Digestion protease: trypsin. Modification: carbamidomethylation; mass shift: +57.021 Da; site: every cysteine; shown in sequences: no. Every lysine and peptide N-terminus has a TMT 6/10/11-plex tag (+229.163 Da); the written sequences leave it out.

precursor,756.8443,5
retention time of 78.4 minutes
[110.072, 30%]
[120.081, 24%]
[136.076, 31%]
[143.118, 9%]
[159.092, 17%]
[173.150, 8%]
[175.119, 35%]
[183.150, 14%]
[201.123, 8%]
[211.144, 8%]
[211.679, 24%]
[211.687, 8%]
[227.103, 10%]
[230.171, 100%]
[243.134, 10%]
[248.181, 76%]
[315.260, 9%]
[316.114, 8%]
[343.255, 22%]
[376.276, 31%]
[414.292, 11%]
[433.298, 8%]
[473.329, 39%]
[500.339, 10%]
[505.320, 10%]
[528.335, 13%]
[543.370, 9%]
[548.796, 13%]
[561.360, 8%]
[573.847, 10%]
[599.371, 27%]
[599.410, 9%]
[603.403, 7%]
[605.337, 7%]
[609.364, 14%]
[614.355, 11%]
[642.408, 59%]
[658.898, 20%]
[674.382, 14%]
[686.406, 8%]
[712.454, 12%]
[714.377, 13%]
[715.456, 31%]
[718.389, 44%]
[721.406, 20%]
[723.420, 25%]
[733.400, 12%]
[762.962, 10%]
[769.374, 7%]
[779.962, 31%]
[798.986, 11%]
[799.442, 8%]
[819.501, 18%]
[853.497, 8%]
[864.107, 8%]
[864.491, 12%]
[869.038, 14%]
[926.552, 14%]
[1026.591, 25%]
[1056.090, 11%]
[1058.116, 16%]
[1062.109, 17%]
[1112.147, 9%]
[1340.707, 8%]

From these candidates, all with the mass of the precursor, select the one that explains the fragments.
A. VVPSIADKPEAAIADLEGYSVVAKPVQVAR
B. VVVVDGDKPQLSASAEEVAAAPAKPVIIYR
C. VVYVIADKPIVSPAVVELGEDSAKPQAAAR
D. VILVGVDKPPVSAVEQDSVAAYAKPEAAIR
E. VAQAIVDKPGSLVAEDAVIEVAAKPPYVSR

Choice E, VAQAIVDKPGSLVAEDAVIEVAAKPPYVSR.

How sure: 99%
Assignments: tag ion (230.171), b8++ (642.408), y6 (718.389), y1 (175.119), Imm-Y (136.076), y12++ (779.962), b4 (599.371), y11++ (723.420), b16++ (1026.591), y10++ (658.898), b12++ (819.501), b17++ (1062.109), b7 (926.552), b13++ (869.038), y9++ (609.364), b3 (528.335), b5 (712.454), b11++ (762.962), a3 (500.339), y8++ (573.847), internal VAAK (599.410), internal AED (316.114)